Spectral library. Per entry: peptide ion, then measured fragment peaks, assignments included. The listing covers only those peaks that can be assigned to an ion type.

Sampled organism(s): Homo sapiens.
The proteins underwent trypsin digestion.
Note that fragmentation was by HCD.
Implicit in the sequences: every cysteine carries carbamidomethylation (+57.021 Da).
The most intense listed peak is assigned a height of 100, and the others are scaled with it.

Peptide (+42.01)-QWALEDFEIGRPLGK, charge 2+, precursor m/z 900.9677
120.081,10 [Imm-F] 129.103,6 [y1-18] 143.082,6 [a1] 159.092,72 [Imm-W] 171.077,37 [b1] 183.149,12 [internal PL-28] 204.135,8 [y2] 211.144,6 [internal PL]
258.124,29 [internal WA] 357.155,89 [b2] 414.272,35 [y4] 428.192,100 [b3] 541.278,25 [b4] 627.393,45 [y6] 722.897,14 [y13^2+] 740.479,31 [y7]
815.935,14 [y14^2+] 869.516,13 [y8] 1016.586,29 [y9] 1131.625,45 [y10] 1260.660,54 [y11] 1373.739,41 [y12] 1444.777,12 [y13]
Confidence in the match: 99%

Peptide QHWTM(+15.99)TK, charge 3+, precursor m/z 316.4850
110.071,16 [Imm-H] 115.579,18 [y2-18^2+] 129.102,30 [y1-18] 130.086,24 [y1-17] 147.112,24 [y1] 159.091,25 [Imm-W] 230.149,8 [y2-18] 248.115,9 [b2-18]
248.160,22 [y2] 249.098,100 [b2-17] 331.198,12 [y3-64] 377.184,3 [y3-18] 395.196,12 [y3] 432.245,14 [y4-64] 435.176,20 [b3-17] 496.242,19 [y4]
536.224,13 [b4-17] 618.326,22 [y5-64] 664.311,5 [y5-18] 682.320,16 [y5]
Confidence in the match: 99%

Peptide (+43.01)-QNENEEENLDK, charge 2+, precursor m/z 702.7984
101.071,44 [Imm-Q] 102.055,39 [Imm-E] 129.102,49 [y1-18] 130.086,29 [y1-17] 144.077,56 [a1] 147.113,59 [y1] 172.072,100 [b1] 216.098,23 [internal NE-28]
226.082,36 [internal NE-18] 228.134,17 [internal NL] 244.093,38 [internal NE] 244.129,17 [y2-18] 262.140,75 [y2] 269.088,47 [b2-17] 286.114,22 [b2] 355.125,25 [internal ENE-18]
373.135,23 [internal ENE] 375.224,35 [y3] 398.131,24 [b3-17] 472.241,11 [y4-17] 489.267,49 [y4] 600.300,21 [y5-18] 618.310,46 [y5] 729.344,15 [y6-18]
747.353,43 [y6] 858.386,21 [y7-18] 876.395,36 [y7] 973.416,14 [y8-17] 990.438,59 [y8] 1119.482,17 [y9] 1216.498,14 [y10-17] 1233.524,55 [y10]
Confidence in the match: 99%

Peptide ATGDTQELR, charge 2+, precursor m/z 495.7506
145.098,24 [a2] 155.082,3 [b2-18] 173.094,19 [b2] 175.120,10 [y1] 212.106,3 [b3-18] 274.104,4 [internal TGD] 288.205,13 [y2] 400.699,4 [y7-18^2+]
417.248,6 [y3] 545.309,12 [y4] 629.333,3 [y5-17] 646.357,33 [y5] 761.383,17 [y6] 800.400,4 [y7-18] 818.406,100 [y7]
Confidence in the match: 99%